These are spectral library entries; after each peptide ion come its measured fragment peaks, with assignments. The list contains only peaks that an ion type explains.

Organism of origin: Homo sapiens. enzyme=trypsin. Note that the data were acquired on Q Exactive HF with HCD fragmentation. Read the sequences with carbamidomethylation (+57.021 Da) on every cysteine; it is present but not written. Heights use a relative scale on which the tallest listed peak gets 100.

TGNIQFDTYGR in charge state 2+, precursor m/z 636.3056
120.081;36% (imm(F)), 136.076;23% (imm(Y)), 158.092;14% (y1-NH3)
159.077;13% (b2), 175.119;100% (y1), 273.119;35% (b3)
496.251;18% (y4), 611.278;12% (y5), 758.345;32% (y6)
886.404;37% (y7), 999.486;13% (y8)
Certainty: 99%

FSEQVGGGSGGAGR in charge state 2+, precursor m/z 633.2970
112.087;5% (imm(R-NH3)), 120.081;19% (imm(F)), 129.066;7% (int(GA))
158.093;8% (y1-NH3), 175.119;43% (y1), 207.113;8% (a2)
217.097;10% (b2-H2O), 228.135;6% (int(QV)), 235.108;8% (b2)
240.097;15% (int(EQ-H2O)), 258.109;10% (int(EQ)), 345.142;14% (int(SEQ))
346.141;8% (b3-H2O), 492.210;9% (b4), 561.275;7% (y7)
618.298;19% (y8), 675.316;100% (y9), 774.386;37% (y10)
902.443;8% (y11)
Certainty: 99%